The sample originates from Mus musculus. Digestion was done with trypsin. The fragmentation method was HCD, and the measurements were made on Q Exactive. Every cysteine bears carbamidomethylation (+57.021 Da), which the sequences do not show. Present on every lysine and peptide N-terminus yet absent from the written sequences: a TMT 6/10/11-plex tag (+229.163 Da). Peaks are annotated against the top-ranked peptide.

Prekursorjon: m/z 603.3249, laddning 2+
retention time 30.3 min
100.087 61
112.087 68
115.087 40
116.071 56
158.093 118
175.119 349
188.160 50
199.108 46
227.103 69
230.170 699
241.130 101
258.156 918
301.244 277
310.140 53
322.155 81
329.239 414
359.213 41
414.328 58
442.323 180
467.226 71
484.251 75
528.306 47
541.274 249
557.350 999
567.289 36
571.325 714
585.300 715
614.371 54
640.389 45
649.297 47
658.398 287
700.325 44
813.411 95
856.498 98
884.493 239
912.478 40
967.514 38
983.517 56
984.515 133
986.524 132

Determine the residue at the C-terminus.
That is arginine (R).

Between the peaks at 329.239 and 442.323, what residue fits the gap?
It works out to 113.084, which fits leucine or isoleucine (L/I) (residue mass 113.084).

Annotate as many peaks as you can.
175.119: y1 +R, 322.155: y2 +M[+15.9949], 649.297: y5 +TPE, 329.239: b1 +V, 442.323: b2 +L, 557.350: b3 +D, 658.398: b4 +T, 884.493: b6 +PE, 158.093: y1-NH3, 258.156: y2-CH4SO, 484.251: y4-CH4SO, 585.300: y5-CH4SO, 700.325: y6-CH4SO, 813.411: y7-CH4SO, 640.389: b4-H2O, 301.244: a1, 414.328: a2, 856.498: a6, 571.325: precursor-CH4SO²⁺, 112.087: imm R-NH3, 230.170: whole tag

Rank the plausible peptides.
VLDTPEM[+15.9949]R - near certain

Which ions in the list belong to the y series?
y1, y2 and y5.

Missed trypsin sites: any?
None were missed.

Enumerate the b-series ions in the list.
b1, b2, b3, b4 and b6.